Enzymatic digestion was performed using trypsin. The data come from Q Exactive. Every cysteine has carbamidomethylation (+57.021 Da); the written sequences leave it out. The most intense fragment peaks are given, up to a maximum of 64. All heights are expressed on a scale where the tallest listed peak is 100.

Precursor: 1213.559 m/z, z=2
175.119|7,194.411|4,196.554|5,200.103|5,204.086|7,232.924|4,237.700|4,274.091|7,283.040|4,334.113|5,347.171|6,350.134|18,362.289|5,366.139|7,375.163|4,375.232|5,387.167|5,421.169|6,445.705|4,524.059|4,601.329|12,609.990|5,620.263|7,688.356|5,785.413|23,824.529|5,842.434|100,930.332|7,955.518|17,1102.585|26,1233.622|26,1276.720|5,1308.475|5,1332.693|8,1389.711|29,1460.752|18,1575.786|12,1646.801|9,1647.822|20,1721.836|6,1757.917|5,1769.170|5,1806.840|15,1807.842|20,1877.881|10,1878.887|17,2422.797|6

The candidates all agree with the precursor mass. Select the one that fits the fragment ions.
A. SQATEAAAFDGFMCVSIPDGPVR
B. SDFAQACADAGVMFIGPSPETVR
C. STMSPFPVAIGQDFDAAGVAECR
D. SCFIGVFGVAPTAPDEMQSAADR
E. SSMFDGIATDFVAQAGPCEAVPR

B, that is, SDFAQACADAGVMFIGPSPETVR. Series b and y, matched ions: 1 for A, 19 for B, 1 for C, 1 for D and 1 for E.

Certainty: 0.99
Fragment assignments: y1 = 175.119, internal AQ = 200.103, internal FAQ = 347.171, b3 = 350.134, y3 = 375.232, b4 = 421.169, y5 = 601.329, b6 = 620.263, y6 = 688.356, y7 = 785.413, y8 = 842.434, y9 = 955.518, y10 = 1102.585, y11 = 1233.622, y12 = 1332.693, y13 = 1389.711, y14 = 1460.752, y15 = 1575.786, y16 = 1646.801, y17 = 1806.840, y17 iso1 = 1807.842, y18 = 1877.881, y18 iso1 = 1878.887